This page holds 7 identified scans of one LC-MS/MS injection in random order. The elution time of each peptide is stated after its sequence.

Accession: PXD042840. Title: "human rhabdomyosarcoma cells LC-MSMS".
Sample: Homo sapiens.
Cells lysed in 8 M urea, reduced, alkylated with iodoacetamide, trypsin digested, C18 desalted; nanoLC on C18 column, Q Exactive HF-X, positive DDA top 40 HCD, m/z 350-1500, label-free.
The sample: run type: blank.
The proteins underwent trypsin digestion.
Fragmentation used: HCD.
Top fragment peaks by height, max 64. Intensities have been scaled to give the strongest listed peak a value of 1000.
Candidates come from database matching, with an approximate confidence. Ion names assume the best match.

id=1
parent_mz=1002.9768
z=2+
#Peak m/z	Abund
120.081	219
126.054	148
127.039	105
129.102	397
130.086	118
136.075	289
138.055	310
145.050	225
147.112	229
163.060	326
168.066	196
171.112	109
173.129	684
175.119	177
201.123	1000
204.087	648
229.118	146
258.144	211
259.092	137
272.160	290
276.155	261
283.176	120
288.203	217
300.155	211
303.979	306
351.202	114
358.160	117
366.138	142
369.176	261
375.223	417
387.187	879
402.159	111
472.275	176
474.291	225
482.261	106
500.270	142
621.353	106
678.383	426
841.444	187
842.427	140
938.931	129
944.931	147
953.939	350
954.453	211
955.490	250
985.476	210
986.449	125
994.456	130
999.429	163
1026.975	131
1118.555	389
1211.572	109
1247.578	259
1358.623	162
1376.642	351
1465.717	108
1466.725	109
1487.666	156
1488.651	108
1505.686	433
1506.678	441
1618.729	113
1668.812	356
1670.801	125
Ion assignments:
147.11	y1 +K
276.16	y2 +E
375.22	y3 +V
474.29	y4 +V
678.38	y6 +GF
841.44	y7 +Y
955.49	y8 +N
1118.56	y9 +Y
1376.64	y11 +EE
1505.69	y12 +E
201.12	b2 +SL
272.16	b3 +A
387.19	b4 +D
500.27	b5 +I
129.10	y1-H2O
130.09	y1-NH3
258.14	y2-H2O
1358.62	y11-H2O
1487.67	y12-H2O
1488.65	y12-NH3
369.18	b4-H2O
482.26	b5-H2O
173.13	a2
472.28	a5
994.46	precursor-NH3(2+)
229.12	int. DI
259.09	int. EE
300.16	int. LAD
358.16	int. DIE
120.08	immonium F
136.08	immonium Y
1506.68	y12 M+1
Call: SLADIEEEYNYGFVVEK, probability 99%
RT: 63.1 min

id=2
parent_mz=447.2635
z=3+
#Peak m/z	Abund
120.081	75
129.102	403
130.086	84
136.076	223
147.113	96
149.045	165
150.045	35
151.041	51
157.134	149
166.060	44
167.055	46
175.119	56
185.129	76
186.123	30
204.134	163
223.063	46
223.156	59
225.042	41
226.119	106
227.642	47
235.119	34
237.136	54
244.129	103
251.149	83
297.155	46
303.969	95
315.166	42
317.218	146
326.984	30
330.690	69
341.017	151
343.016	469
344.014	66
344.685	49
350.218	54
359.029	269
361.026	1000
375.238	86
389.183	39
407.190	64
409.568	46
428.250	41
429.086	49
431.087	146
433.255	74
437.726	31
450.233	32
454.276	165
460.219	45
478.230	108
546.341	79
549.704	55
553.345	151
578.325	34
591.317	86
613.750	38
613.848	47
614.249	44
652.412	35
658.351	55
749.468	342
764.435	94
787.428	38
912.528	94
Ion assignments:
147.11	y1 +K
204.13	y2 +G
317.22	y3 +I
454.28	y4 +H
227.64	y4(2+)
553.35	y5 +V
652.41	y6 +V
749.47	y7 +P
375.24	y7(2+)
912.53	y8 +Y
578.33	y10(2+) +DK
613.85	y11(2+) +A
409.57	y11(3+)
185.13	b2 +LA
428.25	b4 +DK
591.32	b5 +Y
344.69	b6(2+) +P
787.43	b7 +V
129.10	y1-H2O
130.09	y1-NH3
186.12	y2-H2O
157.13	a2
315.17	int. ADK
350.22	int. VHI
407.19	int. DKY
433.26	int. PVVH
478.23	int. ADKY
546.34	int. PVVHI
136.08	immonium Y
Call: LADKYPVVHIGK, probability 99%
RT: 29.2 min

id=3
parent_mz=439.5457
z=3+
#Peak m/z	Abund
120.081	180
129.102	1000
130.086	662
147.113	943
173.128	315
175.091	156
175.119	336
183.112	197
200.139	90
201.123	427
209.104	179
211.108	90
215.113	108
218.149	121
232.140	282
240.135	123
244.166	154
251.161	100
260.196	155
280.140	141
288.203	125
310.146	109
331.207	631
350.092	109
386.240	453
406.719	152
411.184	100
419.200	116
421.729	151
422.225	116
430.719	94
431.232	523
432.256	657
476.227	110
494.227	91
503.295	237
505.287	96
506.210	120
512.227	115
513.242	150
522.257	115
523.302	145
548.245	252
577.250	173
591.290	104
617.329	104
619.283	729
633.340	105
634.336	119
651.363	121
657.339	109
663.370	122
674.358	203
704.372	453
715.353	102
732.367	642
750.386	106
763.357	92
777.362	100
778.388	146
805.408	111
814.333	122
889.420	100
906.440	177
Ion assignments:
175.12	y1 +R
232.14	y2 +G
331.21	y3 +V
432.26	y4 +T
503.30	y5 +A
617.33	y6 +N
674.36	y7 +G
805.41	y8 +M
906.44	y9 +T
522.26	y10(2+) +H
411.18	b4
512.23	b5 +T
814.33	b8 +MGN
215.11	y2-NH3
657.34	y7-NH3
889.42	y9-NH3
513.24	y10-H2O(2+)
494.23	b5-H2O
175.09	a2
280.14	int. AAH
Call: MAAHTMGNATVGR, probability 99%
RT: 16.4 min

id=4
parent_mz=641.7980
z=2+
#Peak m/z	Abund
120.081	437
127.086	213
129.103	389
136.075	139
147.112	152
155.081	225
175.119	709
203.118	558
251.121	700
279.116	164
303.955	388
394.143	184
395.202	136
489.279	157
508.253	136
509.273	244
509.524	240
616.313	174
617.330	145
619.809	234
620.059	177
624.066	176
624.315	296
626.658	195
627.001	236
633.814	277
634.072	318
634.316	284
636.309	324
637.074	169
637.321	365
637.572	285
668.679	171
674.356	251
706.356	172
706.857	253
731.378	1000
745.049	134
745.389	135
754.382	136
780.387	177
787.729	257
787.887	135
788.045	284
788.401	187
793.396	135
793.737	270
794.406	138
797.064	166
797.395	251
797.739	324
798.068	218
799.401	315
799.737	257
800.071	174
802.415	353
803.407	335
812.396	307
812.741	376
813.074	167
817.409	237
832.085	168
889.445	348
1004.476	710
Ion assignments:
175.12	y1 +R
489.28	y5
617.33	y7 +GA
674.36	y8 +G
731.38	y9 +G
802.42	y10 +A
889.45	y11 +S
1004.48	y12 +D
279.12	b2 +FM
394.14	b3 +D
251.12	a2
120.08	immonium F
Call: FMDSAGGGAGGSLR, probability 99%
RT: 26.7 min

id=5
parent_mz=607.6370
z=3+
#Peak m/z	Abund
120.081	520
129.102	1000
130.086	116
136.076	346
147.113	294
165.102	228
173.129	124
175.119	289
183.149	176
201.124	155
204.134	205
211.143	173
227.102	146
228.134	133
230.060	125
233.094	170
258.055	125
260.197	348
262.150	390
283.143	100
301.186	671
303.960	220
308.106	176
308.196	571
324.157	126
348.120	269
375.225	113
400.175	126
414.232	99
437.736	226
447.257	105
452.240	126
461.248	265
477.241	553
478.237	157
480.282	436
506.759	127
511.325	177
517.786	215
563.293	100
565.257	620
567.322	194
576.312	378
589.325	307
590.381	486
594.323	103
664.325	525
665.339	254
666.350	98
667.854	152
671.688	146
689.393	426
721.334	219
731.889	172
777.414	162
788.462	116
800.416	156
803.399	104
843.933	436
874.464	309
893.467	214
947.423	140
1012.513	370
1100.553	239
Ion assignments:
175.12	y1 +R
262.15	y2 +S
565.26	y5 +STD
664.33	y6 +V
777.41	y7 +L
874.46	y8 +P
437.74	y8(2+)
1100.55	y10 +PE
308.11	b2 +FC[+57.0215]
721.33	b6
947.42	b8 +PE
324.16	y6-NH3(2+)
414.23	int. GDKI
120.08	immonium F
Call: FC[+57.0215]GDKIPEPLVSTDSR, probability 99%
RT: 40.0 min

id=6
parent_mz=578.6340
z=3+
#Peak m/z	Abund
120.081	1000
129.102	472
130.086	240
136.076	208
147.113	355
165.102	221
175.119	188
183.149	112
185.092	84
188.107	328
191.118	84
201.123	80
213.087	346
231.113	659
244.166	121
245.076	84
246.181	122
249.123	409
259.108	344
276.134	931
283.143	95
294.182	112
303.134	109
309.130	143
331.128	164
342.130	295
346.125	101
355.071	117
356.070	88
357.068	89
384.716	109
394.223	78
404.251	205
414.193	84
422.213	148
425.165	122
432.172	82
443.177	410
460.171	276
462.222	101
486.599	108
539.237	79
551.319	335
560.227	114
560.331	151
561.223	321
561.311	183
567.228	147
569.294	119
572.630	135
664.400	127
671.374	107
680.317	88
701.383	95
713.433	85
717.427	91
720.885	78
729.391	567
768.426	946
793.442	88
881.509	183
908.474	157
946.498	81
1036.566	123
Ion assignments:
147.11	y1 +K
246.18	y2 +V
404.25	y4 +GT
551.32	y5 +F
664.40	y6 +L
793.44	y7 +E
908.47	y8 +D
1036.57	y9 +K
729.39	y14(2+)
486.60	y14(3+)
129.10	y1-H2O
130.09	y1-NH3
720.89	y14-NH3(2+)
259.11	b2-H2O
567.23	b6-H2O
680.32	b7-H2O
462.22	b9-H2O(2+)
249.12	a2
572.63	precursor-H2O(3+)
309.13	int. GGGH
120.08	immonium F
Call: EFGGGHIKDELFGTVK, probability 99%
RT: 42.4 min

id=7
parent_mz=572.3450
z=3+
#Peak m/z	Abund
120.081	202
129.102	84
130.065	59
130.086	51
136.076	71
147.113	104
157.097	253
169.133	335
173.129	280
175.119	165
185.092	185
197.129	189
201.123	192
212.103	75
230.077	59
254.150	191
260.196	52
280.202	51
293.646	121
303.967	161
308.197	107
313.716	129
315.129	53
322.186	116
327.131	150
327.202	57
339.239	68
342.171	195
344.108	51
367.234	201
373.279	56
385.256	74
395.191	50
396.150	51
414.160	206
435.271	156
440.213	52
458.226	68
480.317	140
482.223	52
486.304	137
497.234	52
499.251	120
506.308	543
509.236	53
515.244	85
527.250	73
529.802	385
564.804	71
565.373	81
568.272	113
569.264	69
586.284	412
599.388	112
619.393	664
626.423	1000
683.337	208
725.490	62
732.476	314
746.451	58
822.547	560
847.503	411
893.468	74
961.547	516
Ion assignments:
147.11	y1 +K
260.20	y2 +L
373.28	y3 +L
626.42	y6 +PGV
313.72	y6(2+)
725.49	y7 +V
822.55	y8 +P
565.37	y11(2+) +PPL
201.12	b2 +SL
515.24	b5 +AQD
586.28	b6 +A
683.34	b7 +P
893.47	b9 +PL
129.10	y1-H2O
130.09	y1-NH3
254.15	b3-H2O
497.23	b5-H2O
568.27	b6-H2O
569.26	b6-NH3
173.13	a2
308.20	int. PPL
315.13	int. AQD
367.23	int. PGVL
480.32	int. PGVLL
Call: SLAQDAPPLPVPGVLLK, probability 99%
Another precursor seems to contribute: SPNDLLALFR, charge 2, m/z 573.32; its peaks: y1 175.12, b2 185.09, y2 322.19, b4 414.16, y3 435.27, y4 506.31, y5 619.39, y6 732.48, y7 847.50, y8 961.55
RT: 69.1 min